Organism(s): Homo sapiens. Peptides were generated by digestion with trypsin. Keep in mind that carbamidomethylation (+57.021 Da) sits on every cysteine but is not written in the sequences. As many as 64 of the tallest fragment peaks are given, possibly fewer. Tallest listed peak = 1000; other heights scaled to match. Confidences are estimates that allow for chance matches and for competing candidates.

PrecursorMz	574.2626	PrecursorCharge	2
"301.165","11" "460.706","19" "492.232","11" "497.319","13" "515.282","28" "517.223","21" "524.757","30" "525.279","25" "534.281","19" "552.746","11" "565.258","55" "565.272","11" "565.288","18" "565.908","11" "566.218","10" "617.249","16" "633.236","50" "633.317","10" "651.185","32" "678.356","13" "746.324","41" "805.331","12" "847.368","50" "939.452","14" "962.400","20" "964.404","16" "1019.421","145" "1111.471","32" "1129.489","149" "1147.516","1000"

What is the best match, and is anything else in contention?
KGDTIY[Phospho]NTR 0.98

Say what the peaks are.
y4: 633.24
y5: 746.32
y6: 847.37
y7: 962.40
y8: 1019.42
b5: 515.28
precursor-H3PO4++: 525.28
precursor-H2O++: 565.26
precursor: 1147.52

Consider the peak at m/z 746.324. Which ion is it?
The signal at m/z 746.324 is annotated y5: the last 5 residues (IYNTR), charge 1+.

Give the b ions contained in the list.
b5.